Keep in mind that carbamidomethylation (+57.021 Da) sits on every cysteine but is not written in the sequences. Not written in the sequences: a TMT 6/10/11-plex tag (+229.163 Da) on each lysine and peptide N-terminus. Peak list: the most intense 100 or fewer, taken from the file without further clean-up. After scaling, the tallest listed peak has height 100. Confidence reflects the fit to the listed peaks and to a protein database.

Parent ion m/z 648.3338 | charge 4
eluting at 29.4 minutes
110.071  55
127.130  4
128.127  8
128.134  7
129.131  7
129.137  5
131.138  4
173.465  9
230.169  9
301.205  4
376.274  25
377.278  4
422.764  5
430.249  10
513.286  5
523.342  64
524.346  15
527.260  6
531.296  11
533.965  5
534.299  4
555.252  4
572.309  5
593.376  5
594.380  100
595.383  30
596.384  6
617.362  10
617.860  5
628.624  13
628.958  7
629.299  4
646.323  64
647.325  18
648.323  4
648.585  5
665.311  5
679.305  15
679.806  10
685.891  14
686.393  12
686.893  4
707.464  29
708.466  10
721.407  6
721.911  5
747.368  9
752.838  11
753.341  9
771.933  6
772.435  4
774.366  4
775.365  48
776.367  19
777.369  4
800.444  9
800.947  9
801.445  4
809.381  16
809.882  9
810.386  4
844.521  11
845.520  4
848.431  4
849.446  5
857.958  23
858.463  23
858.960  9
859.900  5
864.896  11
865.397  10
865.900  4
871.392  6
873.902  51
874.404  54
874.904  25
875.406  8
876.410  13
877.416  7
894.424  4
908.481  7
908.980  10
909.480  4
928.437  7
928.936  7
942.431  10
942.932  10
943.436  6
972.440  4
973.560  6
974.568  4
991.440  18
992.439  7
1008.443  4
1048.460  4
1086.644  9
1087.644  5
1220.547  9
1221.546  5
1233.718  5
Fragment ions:
110.071 → immonium H
127.130 → reporter
128.127 → reporter
128.134 → reporter
129.131 → reporter
129.137 → reporter
131.138 → reporter
230.169 → cleaved tag
301.205 → b1
376.274 → y1
377.278 → y1 M+1
422.764 → y5²⁺
430.249 → b2
513.286 → b3-H2O
523.342 → y2
524.346 → y2 M+1
527.260 → int(HFLE)
531.296 → b3
533.965 → y12³⁺
534.299 → y12³⁺ M+1
572.309 → y13³⁺
594.380 → y3
595.383 → y3 M+1
596.384 → y3 M+2
617.362 → y8²⁺
617.860 → y8²⁺ M+1
628.624 → b15³⁺
628.958 → b15³⁺ M+1
646.323 → b4
647.325 → b4 M+1
648.323 → b4 M+2
679.305 → b11²⁺
679.806 → b11²⁺ M+1
685.891 → y9²⁺
686.393 → y9²⁺ M+1
686.893 → y9²⁺ M+2
707.464 → y4
708.466 → y4 M+1
721.407 → y10²⁺
721.911 → y10²⁺ M+1
747.368 → a5
752.838 → b12²⁺
753.341 → b12²⁺ M+1
771.933 → y11²⁺
772.435 → y11²⁺ M+1
775.365 → b5
776.367 → b5 M+1
777.369 → b5 M+2
800.444 → y12²⁺
800.947 → y12²⁺ M+1
801.445 → y12²⁺ M+2
809.381 → b13²⁺
809.882 → b13²⁺ M+1
810.386 → b13²⁺ M+2
844.521 → y5
845.520 → y5 M+1
849.446 → y13-NH3²⁺
857.958 → y13²⁺
858.463 → y13²⁺ M+1
858.960 → y13²⁺ M+2
864.896 → b14-H2O²⁺
865.397 → b14-H2O²⁺ M+1
865.900 → b14-H2O²⁺ M+2
873.902 → b14²⁺
874.404 → b14²⁺ M+1
874.904 → b14²⁺ M+2
875.406 → b14²⁺ M+3
876.410 → b6
877.416 → b6 M+1
908.481 → y14²⁺
908.980 → y14²⁺ M+1
909.480 → y14²⁺ M+2
942.431 → b15²⁺
942.932 → b15²⁺ M+1
943.436 → b15²⁺ M+2
973.560 → y6
974.568 → y6 M+1
991.440 → b7
992.439 → b7 M+1
1048.460 → b8
1086.644 → y7
1087.644 → y7 M+1
1220.547 → b10
1221.546 → b10 M+1
1233.718 → y8
Candidates: {"AETDETN(+0.98)GTAHFLEHLAFK": 0.99}
Modified residues: deamidation on N7
Chemical formula: C110[13C]8H178N26[15N]2O37
Precursor mass error: -2.2 ppm
Intensity explained: 94%
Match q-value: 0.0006
Protein's organism: Chaetomium thermophilum
Precursor neutral mass: 2589.306 Da

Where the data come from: The analysed material came from Thermochaetoides thermophila. Recorded for this sample: strain: CGMCC 3.17990; material: mycelium; medium: CCM medium; time: 3 days growth; temperature: 30, 50 and 55 °C mixed in one TMT set; fraction: 10. Proteins were proteolysed with trypsin. The peptide ions were fragmented by HCD; the mass spectrometer was Q Exactive Plus.